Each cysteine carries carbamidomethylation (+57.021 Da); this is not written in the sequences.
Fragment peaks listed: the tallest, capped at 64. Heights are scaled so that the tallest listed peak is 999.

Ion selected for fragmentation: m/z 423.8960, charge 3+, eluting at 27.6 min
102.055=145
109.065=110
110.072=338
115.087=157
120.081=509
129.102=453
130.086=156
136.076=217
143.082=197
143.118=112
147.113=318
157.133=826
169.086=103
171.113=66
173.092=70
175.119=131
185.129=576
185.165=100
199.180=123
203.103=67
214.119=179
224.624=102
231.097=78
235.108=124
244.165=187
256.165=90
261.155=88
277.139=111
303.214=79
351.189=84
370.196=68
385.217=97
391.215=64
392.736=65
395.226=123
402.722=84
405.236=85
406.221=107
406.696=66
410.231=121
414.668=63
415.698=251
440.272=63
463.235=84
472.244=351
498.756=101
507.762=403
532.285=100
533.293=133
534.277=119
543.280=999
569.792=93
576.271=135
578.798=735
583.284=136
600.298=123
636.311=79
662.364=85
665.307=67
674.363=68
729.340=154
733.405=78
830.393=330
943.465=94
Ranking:
#1 LAAALTECHRK (0.99)
Modified residues: only the fixed ones; Molecular formula: C53H92N18O16S; Theoretical neutral mass: 1268.6659 Da; Intensity explained: 64%; Bond coverage: 10 of 10; Source protein: Ran GTPase-activating protein 1 (RANGAP1, P46060); Species: Homo sapiens; Neutral mass: 1268.666 Da; Residues whose order the peaks leave open: none
Peak annotations:
y1: 147.113
y2: 303.214
y3: 440.272
y4: 600.298
y5: 729.340
y6²⁺: 415.698
y7: 943.465
y7²⁺: 472.244
y8²⁺: 507.762
y9²⁺: 543.280
y10²⁺: 578.798
b2: 185.129
b3: 256.165
y1-H2O: 129.102
y1-NH3: 130.086
y4-NH3: 583.284
y6-H2O²⁺: 406.696
y7-H2O²⁺: 463.235
y8-H2O²⁺: 498.756
y9-H2O²⁺: 534.277
y10-H2O²⁺: 569.792
a2: 157.133
internal AA-CO: 115.087
internal AA: 143.082
internal TE-CO: 203.103
internal AAA: 214.119
internal TE: 231.097
imm E: 102.055
imm H: 110.072

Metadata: The origin of the sample is Homo sapiens. Recorded for this sample: strain: U2OS; treatment: hydroxyurea; time: 2 h; extract: His10-SUMO-2 conjugate purification (denaturing). The spectra were recorded with HCD fragmentation.